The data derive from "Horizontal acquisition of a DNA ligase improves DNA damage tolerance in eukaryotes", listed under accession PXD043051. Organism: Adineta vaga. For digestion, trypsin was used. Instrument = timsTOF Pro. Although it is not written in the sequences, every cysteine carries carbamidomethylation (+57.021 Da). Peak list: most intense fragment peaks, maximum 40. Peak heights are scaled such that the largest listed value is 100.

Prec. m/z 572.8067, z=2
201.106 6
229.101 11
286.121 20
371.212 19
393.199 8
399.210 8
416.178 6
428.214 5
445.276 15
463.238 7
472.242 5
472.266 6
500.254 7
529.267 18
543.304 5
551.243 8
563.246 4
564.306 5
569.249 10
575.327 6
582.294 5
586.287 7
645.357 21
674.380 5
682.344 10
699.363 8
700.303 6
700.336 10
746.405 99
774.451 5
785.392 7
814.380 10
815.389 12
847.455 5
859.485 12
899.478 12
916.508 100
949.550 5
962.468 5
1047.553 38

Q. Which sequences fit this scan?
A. PMGITAENLAK, 99%

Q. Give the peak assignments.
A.
916.508 → y9+
746.405 → y7+
1047.553 → y10+
645.357 → y6+
286.121 → b3+
371.212 → a4+
445.276 → y4+
899.478 → y9-NH3+
859.485 → y8+
229.101 → b2+
814.380 → b8+
700.336 → b7+
399.210 → b4+
500.254 → b5+
416.178 → int(TAEN)
201.106 → a2+
428.214 → int(AENL)

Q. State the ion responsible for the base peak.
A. The ion y9+ gives the peak at m/z 916.508; it corresponds to the last 9 residues (GITAENLAK), charge 1+.

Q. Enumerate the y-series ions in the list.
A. y4, y6, y7, y8, y9 and y10.